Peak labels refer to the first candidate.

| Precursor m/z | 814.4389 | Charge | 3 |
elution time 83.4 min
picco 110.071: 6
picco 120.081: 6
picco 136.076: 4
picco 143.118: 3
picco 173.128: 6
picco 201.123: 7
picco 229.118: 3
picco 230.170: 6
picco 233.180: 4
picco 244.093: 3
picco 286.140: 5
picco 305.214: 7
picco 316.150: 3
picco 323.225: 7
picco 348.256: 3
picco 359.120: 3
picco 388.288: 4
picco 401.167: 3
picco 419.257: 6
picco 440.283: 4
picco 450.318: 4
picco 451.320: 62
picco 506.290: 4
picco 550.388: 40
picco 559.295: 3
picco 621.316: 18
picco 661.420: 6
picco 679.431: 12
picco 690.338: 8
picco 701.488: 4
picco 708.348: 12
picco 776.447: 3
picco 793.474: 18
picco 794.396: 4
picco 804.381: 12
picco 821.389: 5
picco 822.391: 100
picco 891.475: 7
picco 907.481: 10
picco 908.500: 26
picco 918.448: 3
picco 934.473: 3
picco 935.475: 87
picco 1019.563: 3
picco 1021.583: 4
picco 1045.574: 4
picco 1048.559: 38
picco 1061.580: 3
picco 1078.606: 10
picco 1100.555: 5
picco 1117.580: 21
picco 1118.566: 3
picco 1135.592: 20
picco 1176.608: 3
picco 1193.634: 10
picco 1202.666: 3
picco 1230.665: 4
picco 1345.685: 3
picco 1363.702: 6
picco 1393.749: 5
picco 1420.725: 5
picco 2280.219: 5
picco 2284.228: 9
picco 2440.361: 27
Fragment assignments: 451.320 (y1 +K(+304.21)), 550.388 (y2 +V), 679.431 (y3 +E), 793.474 (y4 +N), 908.500 (y5 +D), 1021.583 (y6 +L), 1078.606 (y7 +G), 1193.634 (y8 +D), 1393.749 (y10 +SL), 419.257 (b1 +(+304.21)-N), 506.290 (b2 +S), 621.316 (b3 +D), 708.348 (b4 +S), 822.391 (b5 +N), 935.475 (b6 +L), 1048.559 (b7 +L), 1135.592 (b8 +S), 1363.702 (b10 +LD), 1420.725 (b11 +G), 661.420 (y3-H2O), 776.447 (y4-NH3), 891.475 (y5-NH3), 1061.580 (y7-NH3), 1176.608 (y8-NH3), 690.338 (b4-H2O), 804.381 (b5-H2O), 918.448 (b6-NH3), 1117.580 (b8-H2O), 1118.566 (b8-NH3), 1230.665 (b9-H2O), 1345.685 (b10-H2O), 794.396 (a5), 907.481 (a6), 173.128 (LS-CO internal), 201.123 (LS internal), 229.118 (LD internal), 244.093 (NE internal), 286.140 (LDG internal), 316.150 (SLD internal), 359.120 (DNE internal), 401.167 (DGLD internal), 305.214 (cleaved tag)
Leading candidate: (+304.21)-NSDSNLLSLDGLDNEVK(+304.21) (0.99)
PTMs: a TMTpro tag on the N-terminus and a TMTpro tag on K17 | Mass error: +0.3 ppm | Matched intensity: 84% | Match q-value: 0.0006 | Species: Rattus norvegicus | Neutral mass: 2440.295 Da | Order taken from the database: none

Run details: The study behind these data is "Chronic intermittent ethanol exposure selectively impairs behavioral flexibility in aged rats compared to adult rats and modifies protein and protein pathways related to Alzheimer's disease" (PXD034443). Sample source (organism): Rattus norvegicus. Conditions of this sample: material: hippocampus; time: aged (70 weeks old at start); tmt mix: ethanol gavage and water gavage rats; fraction: 19. The peptides result from digestion with trypsin. The measurements were made on Q Exactive HF.